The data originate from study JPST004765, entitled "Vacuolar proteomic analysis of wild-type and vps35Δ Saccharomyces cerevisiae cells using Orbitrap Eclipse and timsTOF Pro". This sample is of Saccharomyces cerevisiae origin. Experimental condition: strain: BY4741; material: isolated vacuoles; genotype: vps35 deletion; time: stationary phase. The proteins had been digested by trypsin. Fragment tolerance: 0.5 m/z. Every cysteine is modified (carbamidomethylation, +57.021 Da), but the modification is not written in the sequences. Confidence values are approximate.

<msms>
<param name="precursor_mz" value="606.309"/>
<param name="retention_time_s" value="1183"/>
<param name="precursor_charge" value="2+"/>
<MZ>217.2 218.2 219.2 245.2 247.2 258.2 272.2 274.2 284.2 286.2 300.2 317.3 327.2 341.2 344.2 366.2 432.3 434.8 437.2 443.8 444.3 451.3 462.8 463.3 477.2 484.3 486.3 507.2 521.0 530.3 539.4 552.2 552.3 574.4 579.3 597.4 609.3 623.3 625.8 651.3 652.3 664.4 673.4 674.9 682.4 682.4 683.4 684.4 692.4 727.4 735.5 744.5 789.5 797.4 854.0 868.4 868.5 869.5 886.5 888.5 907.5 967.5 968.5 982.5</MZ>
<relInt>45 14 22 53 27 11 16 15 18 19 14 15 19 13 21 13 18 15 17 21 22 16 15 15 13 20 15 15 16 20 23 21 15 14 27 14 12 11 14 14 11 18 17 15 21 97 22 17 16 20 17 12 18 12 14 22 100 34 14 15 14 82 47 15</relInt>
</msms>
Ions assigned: a2 (217.2), b2 (245.2), y3-NH3 (300.2), y3 (317.3), b3 (344.2), y4 (432.3), y7++ (434.8), y8++ (484.3), b4 (530.3), prec-H2O++ (597.4), y6-H2O (664.4), y6 (682.4), y6 13C (683.4), y7 (868.5), y7 13C (869.5), y8 (967.5), y8 13C (968.5)
Top candidate: MIVWSYDIGK
P(correct): 98%
Calculated mass: 1210.6056 Da | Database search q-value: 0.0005 | Source protein: Vacuolar membrane protein YPL162C (YPL162C, Q12042) | Location: 45-54 | Observed mass: 1210.603 Da